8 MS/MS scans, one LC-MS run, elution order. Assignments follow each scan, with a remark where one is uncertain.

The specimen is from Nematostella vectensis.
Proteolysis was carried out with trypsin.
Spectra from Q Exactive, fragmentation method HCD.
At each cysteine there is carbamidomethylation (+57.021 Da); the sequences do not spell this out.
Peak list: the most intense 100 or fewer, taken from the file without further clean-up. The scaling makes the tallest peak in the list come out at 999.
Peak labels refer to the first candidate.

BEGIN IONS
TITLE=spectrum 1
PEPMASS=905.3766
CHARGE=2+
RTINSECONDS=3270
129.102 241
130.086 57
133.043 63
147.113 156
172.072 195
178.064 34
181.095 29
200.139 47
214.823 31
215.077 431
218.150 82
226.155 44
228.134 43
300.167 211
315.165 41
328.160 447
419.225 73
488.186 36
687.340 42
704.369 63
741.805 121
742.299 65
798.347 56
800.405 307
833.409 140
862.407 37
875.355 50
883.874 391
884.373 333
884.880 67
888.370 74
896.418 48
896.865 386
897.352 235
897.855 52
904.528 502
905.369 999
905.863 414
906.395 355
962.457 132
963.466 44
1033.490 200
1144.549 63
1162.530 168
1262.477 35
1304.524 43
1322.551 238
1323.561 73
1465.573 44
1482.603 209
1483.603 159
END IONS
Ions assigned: 147.113 = y1 | 218.150 = y2 | 419.225 = y4 | 704.369 = y6 | 833.409 = y7 | 962.457 = y8 | 1033.490 = y9 | 1162.530 = y10 | 1322.551 = y11 | 1482.603 = y12 | 741.805 = y12++ | 798.347 = y13++ | 215.077 = b2 | 328.160 = b3 | 488.186 = b4 | 1262.477 = b10 | 129.102 = y1-H2O | 130.086 = y1-NH3 | 200.139 = y2-H2O | 315.165 = y3-NH3 | 687.340 = y6-NH3 | 1465.573 = y12-NH3 | 300.167 = a3 | 896.865 = p-NH3++ | 228.134 = NL internal | 133.043 = C(cam) immonium | 963.466 = y8 iso1 | 1323.561 = y11 iso1 | 1483.603 = y12 iso1
Assignment: [+43.0058]-GNLCCEAEERESNAK, fairly confident
Mass error: -1.7 ppm | Taxon: Nematostella vectensis

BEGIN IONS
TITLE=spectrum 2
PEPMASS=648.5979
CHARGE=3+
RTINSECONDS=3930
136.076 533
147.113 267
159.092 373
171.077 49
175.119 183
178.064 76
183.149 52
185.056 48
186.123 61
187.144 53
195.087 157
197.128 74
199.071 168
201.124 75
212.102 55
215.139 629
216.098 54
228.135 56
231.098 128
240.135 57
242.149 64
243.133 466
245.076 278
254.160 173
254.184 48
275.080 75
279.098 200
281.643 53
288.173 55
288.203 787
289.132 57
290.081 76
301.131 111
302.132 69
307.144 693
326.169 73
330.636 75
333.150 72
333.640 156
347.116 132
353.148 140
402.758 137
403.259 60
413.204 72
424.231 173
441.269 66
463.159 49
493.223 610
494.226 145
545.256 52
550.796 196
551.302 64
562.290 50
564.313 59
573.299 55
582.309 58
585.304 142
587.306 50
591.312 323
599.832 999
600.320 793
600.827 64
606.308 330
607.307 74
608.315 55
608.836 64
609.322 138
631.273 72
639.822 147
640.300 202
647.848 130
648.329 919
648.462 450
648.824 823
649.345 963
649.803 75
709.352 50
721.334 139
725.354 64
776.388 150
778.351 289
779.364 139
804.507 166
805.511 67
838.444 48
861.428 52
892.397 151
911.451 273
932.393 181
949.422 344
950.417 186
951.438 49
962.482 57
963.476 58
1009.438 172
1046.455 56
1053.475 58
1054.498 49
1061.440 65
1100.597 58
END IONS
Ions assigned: 147.113 = y1 | 307.144 = y2 | 493.223 = y3 | 606.308 = y4 | 721.334 = y5 | 778.351 = y6 | 892.397 = y7 | 949.422 = y8 | 243.133 = b2 | 545.256 = b5 | 289.132 = y2-H2O | 932.393 = y8-NH3 | 1061.440 = y9-NH3 | 413.204 = b4-H2O | 215.139 = a2 | 463.159 = STNC internal | 159.092 = W immonium | 494.226 = y3 iso1 | 607.307 = y4 iso1 | 608.315 = y4 iso2 | 950.417 = y8 iso1
Assignment: LESTNCCEGNGDIWCK at M+1, confident
Taxon: Nematostella vectensis

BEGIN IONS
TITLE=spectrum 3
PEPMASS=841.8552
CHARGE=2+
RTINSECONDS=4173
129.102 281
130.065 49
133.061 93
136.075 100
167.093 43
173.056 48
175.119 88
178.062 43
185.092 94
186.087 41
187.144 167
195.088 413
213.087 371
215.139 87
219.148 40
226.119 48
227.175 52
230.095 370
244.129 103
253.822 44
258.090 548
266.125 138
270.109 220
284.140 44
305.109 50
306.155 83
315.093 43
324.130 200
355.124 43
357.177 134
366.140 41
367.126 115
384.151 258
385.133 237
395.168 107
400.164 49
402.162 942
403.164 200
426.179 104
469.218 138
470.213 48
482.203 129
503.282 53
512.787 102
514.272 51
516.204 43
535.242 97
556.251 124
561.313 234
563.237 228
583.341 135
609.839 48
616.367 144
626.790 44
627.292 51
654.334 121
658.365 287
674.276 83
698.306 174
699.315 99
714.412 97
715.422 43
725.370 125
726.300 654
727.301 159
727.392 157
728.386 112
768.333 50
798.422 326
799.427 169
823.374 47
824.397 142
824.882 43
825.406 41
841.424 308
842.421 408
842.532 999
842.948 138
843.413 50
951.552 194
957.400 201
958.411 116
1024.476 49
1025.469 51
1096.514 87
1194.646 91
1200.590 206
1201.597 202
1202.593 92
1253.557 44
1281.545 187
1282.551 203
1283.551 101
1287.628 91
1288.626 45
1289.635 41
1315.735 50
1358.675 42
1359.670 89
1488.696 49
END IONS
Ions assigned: 133.061 = y1 | 305.109 = y3 | 402.162 = y4 | 516.204 = y5 | 674.276 = y7 | 957.400 = y9 | 258.090 = b2 | 426.179 = b4 | 563.237 = b5 | 726.300 = b6 | 1281.545 = b11 | 173.056 = y2-NH3 | 384.151 = y4-H2O | 385.133 = y4-NH3 | 230.095 = a2 | 535.242 = a5 | 698.306 = a6 | 1253.557 = a11 | 270.109 = PDG internal | 306.155 = PAH internal | 469.218 = PAHY internal | 556.251 = PWTGN internal | 136.075 = Y immonium | 403.164 = y4 iso1 | 699.315 = a6 iso1 | 727.301 = b6 iso1 | 958.411 = y9 iso1 | 1282.551 = b11 iso1 | 1283.551 = b11 iso2
Assignment: PCPAHYPWTGNPDGN, confident
Mass error: +0.9 ppm | Taxon: Nematostella vectensis

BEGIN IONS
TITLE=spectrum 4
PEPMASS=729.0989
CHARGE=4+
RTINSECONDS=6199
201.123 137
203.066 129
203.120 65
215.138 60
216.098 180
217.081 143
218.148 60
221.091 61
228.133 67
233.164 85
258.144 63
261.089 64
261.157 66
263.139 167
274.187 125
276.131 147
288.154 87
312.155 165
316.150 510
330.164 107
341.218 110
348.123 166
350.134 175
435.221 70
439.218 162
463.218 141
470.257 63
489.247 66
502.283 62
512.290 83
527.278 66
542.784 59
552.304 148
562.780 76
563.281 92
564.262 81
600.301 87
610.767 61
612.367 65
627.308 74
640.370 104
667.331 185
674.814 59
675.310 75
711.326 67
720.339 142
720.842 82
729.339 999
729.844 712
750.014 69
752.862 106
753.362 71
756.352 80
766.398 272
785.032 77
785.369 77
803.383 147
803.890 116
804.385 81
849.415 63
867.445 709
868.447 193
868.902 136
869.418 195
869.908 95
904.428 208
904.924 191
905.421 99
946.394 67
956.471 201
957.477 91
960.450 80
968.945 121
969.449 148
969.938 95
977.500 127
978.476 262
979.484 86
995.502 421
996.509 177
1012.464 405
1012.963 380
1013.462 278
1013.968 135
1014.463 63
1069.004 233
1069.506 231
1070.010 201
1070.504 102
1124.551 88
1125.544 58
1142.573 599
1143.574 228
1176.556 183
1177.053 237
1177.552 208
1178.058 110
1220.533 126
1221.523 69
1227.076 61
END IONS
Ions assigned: 439.218 = y3 | 552.304 = y4 | 667.331 = y5 | 766.398 = y6 | 867.445 = y7 | 995.502 = y8 | 1142.573 = y9 | 261.157 = b2 | 258.144 = y2-H2O | 977.500 = y8-H2O | 978.476 = y8-NH3 | 489.247 = y8-H2O++ | 1124.551 = y9-H2O | 562.780 = y9-H2O++ | 563.281 = y9-NH3++ | 803.383 = b14-H2O++ | 233.164 = a2 | 312.155 = DTI-H2O internal | 316.150 = TVD internal | 330.164 = DTI internal | 803.890 = b14-H2O++ iso1 | 804.385 = b14-H2O++ iso2 | 868.447 = y7 iso1 | 979.484 = y8-NH3 iso1 | 996.509 = y8 iso1 | 1143.574 = y9 iso1
Assignment: FLEFCDTIGVPKTDM[+15.9949]FQTVDLYEK at M+1, tentative; or FLEFCDTIGVP[+15.9949]KTDMFQTVDLYEK at M+1, doubtful
These differ only in where the modification sits.
Taxon: Nematostella vectensis

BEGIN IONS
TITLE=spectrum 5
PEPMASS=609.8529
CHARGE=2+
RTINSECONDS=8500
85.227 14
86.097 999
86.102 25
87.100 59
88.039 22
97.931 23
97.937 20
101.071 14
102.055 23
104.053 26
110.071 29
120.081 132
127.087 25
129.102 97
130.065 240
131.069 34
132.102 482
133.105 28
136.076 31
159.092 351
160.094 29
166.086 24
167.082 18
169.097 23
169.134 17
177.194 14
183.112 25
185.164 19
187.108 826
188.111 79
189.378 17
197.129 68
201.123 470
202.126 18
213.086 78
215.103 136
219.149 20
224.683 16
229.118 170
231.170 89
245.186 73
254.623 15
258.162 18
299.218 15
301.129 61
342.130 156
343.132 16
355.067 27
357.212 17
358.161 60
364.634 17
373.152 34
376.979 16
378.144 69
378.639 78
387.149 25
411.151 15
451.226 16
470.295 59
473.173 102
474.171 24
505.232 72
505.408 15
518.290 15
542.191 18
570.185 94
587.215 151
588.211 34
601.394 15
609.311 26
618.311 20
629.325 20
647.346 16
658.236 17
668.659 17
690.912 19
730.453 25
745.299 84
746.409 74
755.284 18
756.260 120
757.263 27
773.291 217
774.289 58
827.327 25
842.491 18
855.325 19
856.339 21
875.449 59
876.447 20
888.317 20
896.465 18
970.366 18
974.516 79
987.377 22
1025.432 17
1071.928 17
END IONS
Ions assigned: 132.102 = y1 | 245.186 = y2 | 601.394 = y5 | 229.118 = b2 | 358.161 = b3 | 505.232 = b4 | 618.311 = b5 | 746.409 = b6 | 875.449 = b7 | 974.516 = b8 | 88.039 = a1 | 201.123 = a2 | 357.212 = KEV internal | 470.295 = LKEV internal | 86.097 = L/I immonium | 102.055 = E immonium | 120.081 = F immonium | 87.100 = L/I immonium iso1 | 133.105 = y1 iso1 | 202.126 = a2 iso1 | 876.447 = b7 iso1
Assignment: DIEFLKEVLL, confident
Mass error: +0.4 ppm | Taxon: Nematostella vectensis

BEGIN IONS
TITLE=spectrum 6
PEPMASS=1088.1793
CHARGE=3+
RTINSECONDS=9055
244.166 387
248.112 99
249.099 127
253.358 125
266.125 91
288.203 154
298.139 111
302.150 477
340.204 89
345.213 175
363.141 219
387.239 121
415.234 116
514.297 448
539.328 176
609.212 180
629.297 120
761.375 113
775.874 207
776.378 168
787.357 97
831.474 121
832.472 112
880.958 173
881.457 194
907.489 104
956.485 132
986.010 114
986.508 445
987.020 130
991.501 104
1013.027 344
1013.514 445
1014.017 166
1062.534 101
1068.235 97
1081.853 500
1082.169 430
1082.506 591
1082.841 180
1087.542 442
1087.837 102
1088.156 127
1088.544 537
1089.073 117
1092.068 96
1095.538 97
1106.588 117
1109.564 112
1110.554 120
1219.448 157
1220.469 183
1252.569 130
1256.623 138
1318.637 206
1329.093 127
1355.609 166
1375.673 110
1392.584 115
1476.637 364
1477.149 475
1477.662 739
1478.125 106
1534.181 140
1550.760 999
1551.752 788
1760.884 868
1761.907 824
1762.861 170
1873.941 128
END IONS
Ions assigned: 244.166 = y2 | 345.213 = y3 | 1109.564 = y10 | 1256.623 = y11 | 1013.027 = y18++ | 1375.673 = y24++ | 266.125 = b2 | 248.112 = b2-H2O | 249.099 = b2-NH3 | 363.141 = b3-NH3 | 609.212 = b5-NH3 | 1219.448 = b10-NH3
Assignment: QHNMDFFCGVPDSLLKDFCAYVATVTPK at M+2, tentative; or QHN[+0.9840]MDFFCGVPDSLLKDFCAYVATVTPK at M+1, doubtful
Deamidation and a 13C precursor both add about 1 Da.
Taxon: Nematostella vectensis

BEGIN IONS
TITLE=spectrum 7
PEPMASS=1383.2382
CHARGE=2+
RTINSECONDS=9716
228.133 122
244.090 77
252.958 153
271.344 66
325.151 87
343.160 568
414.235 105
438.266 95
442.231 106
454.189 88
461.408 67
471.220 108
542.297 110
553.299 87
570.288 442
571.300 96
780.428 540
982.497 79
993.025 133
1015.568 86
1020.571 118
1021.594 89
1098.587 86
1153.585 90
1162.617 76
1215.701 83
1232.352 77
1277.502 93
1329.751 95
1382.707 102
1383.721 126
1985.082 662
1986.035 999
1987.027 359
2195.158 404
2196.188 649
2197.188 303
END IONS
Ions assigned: 1015.568 = y9 | 1215.701 = y11 | 993.025 = y18++ | 2195.158 = y20 | 228.133 = b3 | 343.160 = b4 | 442.231 = b5 | 570.288 = b6 | 780.428 = b8 | 1153.585 = y21-NH3++ | 325.151 = b4-H2O | 414.235 = a5 | 542.297 = a6
Assignment: VGADVQPIPDDLSELTVEEVAEVLVK at M+1, fairly confident
Taxon: Nematostella vectensis

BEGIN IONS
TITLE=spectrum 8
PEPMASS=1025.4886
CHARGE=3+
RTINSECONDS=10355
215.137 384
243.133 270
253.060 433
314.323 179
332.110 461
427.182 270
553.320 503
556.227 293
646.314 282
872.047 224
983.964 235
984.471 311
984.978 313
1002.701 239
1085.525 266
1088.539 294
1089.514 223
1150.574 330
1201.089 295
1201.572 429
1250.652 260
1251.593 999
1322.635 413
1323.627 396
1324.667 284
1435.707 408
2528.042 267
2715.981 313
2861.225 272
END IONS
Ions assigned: 553.320 = y4 | 1088.539 = y8 | 1251.593 = y9 | 1322.635 = y10 | 1435.707 = y11 | 984.471 = y16++ | 243.133 = b2 | 427.182 = b4-H2O | 556.227 = b5-H2O | 215.137 = a2 | 332.110 = SDE internal | 984.978 = y16++ iso1 | 1323.627 = y10 iso1
Assignment: ELSDEVTMSIGQAFELAYEQFMHLQR at M+2, fairly confident
Taxon: Nematostella vectensis